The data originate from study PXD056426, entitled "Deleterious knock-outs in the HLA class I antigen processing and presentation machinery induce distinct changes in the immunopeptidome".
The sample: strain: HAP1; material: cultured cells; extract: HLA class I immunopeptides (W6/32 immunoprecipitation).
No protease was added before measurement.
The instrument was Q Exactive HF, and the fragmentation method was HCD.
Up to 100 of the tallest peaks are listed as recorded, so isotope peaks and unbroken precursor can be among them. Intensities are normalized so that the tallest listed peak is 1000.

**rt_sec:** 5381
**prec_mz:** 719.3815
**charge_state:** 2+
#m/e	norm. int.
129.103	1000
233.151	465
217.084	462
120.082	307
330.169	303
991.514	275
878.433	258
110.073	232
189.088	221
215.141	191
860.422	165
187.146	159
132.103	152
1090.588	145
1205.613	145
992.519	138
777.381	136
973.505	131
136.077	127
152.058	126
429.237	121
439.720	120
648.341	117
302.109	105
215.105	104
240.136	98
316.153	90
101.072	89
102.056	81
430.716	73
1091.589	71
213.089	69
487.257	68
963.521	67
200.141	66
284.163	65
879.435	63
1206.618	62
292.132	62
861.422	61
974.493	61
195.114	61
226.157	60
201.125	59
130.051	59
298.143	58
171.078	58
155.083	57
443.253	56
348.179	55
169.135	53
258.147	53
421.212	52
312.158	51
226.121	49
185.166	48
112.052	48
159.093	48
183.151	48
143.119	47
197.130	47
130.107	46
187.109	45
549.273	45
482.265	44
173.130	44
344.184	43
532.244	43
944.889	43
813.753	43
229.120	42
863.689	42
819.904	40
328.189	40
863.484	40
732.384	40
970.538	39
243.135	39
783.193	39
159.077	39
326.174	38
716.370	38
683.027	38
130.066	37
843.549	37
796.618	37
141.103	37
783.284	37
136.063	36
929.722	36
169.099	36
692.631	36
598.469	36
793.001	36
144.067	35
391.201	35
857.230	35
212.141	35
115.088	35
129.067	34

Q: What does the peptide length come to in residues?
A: Length: 12 residues.

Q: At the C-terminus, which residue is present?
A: That is leucine or isoleucine (L/I).

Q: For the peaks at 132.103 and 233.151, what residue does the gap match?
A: The distance between the peaks is 101.048, which fits the residue mass of threonine (T), 101.048.

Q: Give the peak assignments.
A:
Q immonium	101.07
E immonium	102.06
y1	132.10
Y immonium	136.08
y2-H2O	215.14
y2	233.15
b2-H2O	240.14
b2	258.15
VDT-H2O internal	298.14
VDT internal	316.15
ETI-H2O internal	326.17
IVD internal	328.19
y3-H2O	330.17
ETI internal	344.18
y3	348.18
YQV internal	391.20
b3	421.21
y4-H2O	429.24
b7-H2O(2+)	430.72
b7(2+)	439.72
VETI internal	443.25
b8-H2O(2+)	487.26
b4-NH3	532.24
b4	549.27
b5	648.34
b6	777.38
b7-H2O	860.42
b7-H2O 13C	861.42
b7	878.43
b7 13C	879.44
a8	963.52
b8-H2O	973.51
b8-NH3	974.49
b8	991.51
b8 13C	992.52
b9	1090.59
b9 13C	1091.59
b10	1205.61
b10 13C	1206.62

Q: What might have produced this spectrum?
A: KEYQVETIVDTL, 99%

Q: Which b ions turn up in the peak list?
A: b2, b3, b4, b5, b6, b7, b8, b9 and b10.

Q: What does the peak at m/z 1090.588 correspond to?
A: m/z: 1090.588 | Ion: b9 | Description: the first 9 residues (KEYQVETIV), charge 1+

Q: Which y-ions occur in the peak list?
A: y1, y2 and y3.

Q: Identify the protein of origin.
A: Cullin-associated NEDD8-dissociated protein 2 (CAND2, O75155), residues 80 to 91; it is shared, with other genes numbering 1.